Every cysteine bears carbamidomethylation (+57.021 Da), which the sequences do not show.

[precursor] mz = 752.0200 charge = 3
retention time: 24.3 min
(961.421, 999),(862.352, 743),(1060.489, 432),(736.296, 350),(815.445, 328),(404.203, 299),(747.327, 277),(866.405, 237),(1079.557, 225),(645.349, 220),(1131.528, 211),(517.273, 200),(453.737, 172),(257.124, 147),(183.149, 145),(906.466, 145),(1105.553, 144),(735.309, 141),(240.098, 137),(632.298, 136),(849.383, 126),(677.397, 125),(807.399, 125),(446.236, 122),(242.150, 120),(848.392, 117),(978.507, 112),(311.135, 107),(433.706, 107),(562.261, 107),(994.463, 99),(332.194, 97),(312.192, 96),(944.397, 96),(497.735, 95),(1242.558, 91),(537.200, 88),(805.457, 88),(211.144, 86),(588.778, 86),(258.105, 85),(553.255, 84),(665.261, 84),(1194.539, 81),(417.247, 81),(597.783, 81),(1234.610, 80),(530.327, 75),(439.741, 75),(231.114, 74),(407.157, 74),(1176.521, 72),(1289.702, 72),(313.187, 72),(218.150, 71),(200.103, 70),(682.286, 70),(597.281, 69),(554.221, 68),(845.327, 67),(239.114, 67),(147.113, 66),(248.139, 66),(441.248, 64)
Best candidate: QFYDQALQQAVVDDDANNAK selected as M+1 (highly likely, 90%)
Elemental formula: C96H145N27O36
Monoisotopic mass: 2252.0346 Da
Bonds covered: 15 of 19
Taxon: Homo sapiens
Observed mass: 2253.038 Da (M+1 peak)
What each peak is:
* 147.113 = y1
* 200.103 = QA internal
* 218.150 = y2
* 242.150 = LQ internal
* 248.139 = a2
* 257.124 = QQ internal
* 313.187 = QAL internal
* 332.194 = y3
* 407.157 = YDQ internal
* 441.248 = QALQ internal
* 446.236 = y4
* 517.273 = y5
* 537.200 = b4-NH3
* 554.221 = b4
* 632.298 = y6
* 665.261 = b5-NH3
* 682.286 = b5
* 735.309 = b6-H2O
* 736.296 = b6-NH3
* 747.327 = y7
* 845.327 = y8-NH3
* 848.392 = b7-H2O
* 849.383 = b7-NH3
* 862.352 = y8
* 866.405 = b7
* 944.397 = y9-NH3
* 961.421 = y9
* 994.463 = b8
* 1060.489 = y10
* 1131.528 = y11
* 1176.521 = b10-NH3
* 1242.558 = y12-NH3

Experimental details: The sample comes from Homo sapiens. Conditions of this sample: strain: HEK293T; material: virus-like particles; genotype: GAG-eDHFR bait; treatment: vehicle (DMSO). Protease for the digest: trypsin. The data were collected using HCD fragmentation.